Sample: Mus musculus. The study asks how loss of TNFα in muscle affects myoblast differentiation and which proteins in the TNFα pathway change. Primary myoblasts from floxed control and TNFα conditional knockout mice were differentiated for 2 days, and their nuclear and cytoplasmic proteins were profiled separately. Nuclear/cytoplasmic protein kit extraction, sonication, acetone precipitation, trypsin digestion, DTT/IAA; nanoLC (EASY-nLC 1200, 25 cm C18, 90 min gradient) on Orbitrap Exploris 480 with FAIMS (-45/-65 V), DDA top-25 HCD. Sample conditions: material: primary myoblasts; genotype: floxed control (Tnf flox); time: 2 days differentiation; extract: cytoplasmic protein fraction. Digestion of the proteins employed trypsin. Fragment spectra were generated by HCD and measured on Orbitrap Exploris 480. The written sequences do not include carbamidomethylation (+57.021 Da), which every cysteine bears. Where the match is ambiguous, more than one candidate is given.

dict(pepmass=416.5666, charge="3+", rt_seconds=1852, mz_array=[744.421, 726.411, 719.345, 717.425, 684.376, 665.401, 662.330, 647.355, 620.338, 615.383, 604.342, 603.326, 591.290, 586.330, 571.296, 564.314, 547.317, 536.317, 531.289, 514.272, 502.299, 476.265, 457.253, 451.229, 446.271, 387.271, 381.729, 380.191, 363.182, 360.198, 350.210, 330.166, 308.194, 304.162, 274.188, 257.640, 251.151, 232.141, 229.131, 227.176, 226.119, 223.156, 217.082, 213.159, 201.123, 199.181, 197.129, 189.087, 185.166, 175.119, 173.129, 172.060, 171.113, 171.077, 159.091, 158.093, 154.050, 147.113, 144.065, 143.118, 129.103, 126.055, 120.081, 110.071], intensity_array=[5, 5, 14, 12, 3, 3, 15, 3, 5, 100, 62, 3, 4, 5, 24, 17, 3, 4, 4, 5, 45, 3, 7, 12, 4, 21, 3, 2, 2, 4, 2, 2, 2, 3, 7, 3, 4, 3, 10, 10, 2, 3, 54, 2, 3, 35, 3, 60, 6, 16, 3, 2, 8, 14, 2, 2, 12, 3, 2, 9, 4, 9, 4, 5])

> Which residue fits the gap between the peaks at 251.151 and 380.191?
It works out to 129.040, which fits glutamate (E) (residue mass 129.043).

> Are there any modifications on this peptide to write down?
No, there is none to report.

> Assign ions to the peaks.
175.119: y1, 232.141: y2, 360.198: y3, 457.253: y4, 229.131: y4(2+), 514.272: y5, 257.640: y5(2+), 571.296: y6, 684.376: y7, 251.151: b2, 380.191: b3, 451.229: b4, 226.119: b4(2+), 564.314: b5, 158.093: y1-NH3, 223.156: a2, 536.317: a5, 110.071: Imm-H

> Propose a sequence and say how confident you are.
HIEALLGGPQGR (0.99)

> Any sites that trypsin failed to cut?
No missed sites.

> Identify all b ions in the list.
b2, b3, b4 and b5.